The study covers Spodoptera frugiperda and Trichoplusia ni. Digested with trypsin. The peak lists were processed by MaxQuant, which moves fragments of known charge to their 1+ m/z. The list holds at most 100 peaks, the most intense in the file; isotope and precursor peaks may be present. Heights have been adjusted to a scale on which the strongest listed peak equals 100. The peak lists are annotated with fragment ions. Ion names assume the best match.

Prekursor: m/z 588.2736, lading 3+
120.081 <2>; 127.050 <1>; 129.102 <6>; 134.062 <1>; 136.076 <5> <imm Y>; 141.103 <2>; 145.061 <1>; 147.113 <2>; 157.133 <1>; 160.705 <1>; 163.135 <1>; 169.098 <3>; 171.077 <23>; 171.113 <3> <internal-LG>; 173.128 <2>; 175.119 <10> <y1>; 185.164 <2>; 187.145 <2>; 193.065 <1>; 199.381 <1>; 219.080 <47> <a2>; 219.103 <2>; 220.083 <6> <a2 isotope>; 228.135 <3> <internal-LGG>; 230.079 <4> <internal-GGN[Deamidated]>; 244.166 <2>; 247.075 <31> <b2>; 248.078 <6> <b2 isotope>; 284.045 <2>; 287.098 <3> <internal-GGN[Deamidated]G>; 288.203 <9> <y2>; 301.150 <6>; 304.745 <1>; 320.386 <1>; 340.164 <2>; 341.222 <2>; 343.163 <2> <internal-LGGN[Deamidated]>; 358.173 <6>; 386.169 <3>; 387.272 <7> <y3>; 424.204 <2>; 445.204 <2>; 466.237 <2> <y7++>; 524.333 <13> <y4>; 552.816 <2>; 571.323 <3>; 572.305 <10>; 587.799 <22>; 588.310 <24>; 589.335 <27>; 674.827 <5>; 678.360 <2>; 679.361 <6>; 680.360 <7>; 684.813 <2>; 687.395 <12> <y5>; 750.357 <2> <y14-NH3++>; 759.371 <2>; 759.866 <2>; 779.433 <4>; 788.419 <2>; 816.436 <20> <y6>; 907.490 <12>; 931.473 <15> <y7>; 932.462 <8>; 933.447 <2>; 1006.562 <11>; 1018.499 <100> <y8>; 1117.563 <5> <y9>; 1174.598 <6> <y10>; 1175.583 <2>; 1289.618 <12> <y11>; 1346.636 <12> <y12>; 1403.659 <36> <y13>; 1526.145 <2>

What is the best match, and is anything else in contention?
DMLGGN[Deamidated]GVSDEYHVIR (0.98)